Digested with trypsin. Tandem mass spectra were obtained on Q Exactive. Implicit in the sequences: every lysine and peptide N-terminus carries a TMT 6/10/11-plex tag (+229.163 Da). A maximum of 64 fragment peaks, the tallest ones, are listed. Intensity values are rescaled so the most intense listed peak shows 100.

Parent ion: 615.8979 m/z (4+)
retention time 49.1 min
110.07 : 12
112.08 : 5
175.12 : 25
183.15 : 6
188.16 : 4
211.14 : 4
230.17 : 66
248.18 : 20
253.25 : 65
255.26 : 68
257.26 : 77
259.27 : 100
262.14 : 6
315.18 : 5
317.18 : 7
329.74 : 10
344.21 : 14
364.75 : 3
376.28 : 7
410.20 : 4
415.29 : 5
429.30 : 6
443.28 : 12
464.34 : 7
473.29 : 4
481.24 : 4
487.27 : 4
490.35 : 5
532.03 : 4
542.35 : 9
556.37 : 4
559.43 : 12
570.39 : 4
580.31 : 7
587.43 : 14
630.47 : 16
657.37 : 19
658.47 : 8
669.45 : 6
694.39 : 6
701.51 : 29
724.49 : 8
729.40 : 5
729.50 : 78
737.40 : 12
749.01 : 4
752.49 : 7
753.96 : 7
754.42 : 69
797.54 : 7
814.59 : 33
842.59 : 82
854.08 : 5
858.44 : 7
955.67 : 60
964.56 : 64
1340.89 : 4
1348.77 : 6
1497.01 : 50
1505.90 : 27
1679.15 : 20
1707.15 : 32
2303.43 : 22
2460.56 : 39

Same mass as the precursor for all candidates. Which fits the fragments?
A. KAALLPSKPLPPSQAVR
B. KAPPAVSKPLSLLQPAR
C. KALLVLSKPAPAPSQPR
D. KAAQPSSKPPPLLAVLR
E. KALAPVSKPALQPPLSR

A, KAALLPSKPLPPSQAVR.

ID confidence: confident, 99%
Annotated peaks:
y1 175.12
internal LP-CO 183.15
internal LP 211.14
tag ion 230.17
b2++ 329.74
internal PPSQ 410.20
internal PPSQA 481.24
b9+++ 532.03
internal PSK 542.35
a1 559.43
b7++ 570.39
internal PPSQAV 580.31
b1 587.43
a2 630.47
y6 657.37
b2 658.47
a3 701.51
b3 729.50
y7-NH3 737.40
b8++ 749.01
internal PSKPL 752.49
y7 754.42
b9++ 797.54
a4 814.59
b4 842.59
b10++ 854.08
b5 955.67
y9 964.56
b8 1497.01
y12 1505.90
a10 1679.15
b10 1707.15
parent 2460.56